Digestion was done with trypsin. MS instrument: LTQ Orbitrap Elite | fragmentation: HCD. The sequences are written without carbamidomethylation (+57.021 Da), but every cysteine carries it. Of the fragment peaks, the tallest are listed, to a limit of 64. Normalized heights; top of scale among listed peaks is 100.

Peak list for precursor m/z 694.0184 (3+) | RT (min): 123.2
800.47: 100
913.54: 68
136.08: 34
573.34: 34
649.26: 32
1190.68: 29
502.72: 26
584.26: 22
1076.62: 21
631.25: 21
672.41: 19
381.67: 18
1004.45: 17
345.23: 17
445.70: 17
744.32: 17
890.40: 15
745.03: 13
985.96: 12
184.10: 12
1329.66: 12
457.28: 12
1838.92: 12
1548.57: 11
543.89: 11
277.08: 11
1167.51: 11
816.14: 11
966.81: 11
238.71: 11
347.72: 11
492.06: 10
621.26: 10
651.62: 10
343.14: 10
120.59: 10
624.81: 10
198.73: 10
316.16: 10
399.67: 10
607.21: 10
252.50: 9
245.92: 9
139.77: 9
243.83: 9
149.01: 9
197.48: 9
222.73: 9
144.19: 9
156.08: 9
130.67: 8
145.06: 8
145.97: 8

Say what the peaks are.
800.47 y(6), 913.54 y(7), 136.08 imm(Y), 573.34 y(4), 649.26 b(6), 1190.68 y(9), 1076.62 y(8), 631.25 b(6)-18, 672.41 y(5), 1004.45 b(9), 345.23 y(3), 744.32 b(7)-18, 890.40 b(8), 457.28 y(7)^2+, 277.08 b(2), 1167.51 b(10)

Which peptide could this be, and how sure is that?
1. EM(ox)SVDALQNYLQVK(succ)AVR: 0.99

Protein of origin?
Potassium-activated aldehyde dehydrogenase, mitochondrial (ALD4, P46367), residues 498 to 514.

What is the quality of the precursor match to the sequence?
Taking 694.0175 as the calculated m/z, the error equals +1.3 ppm.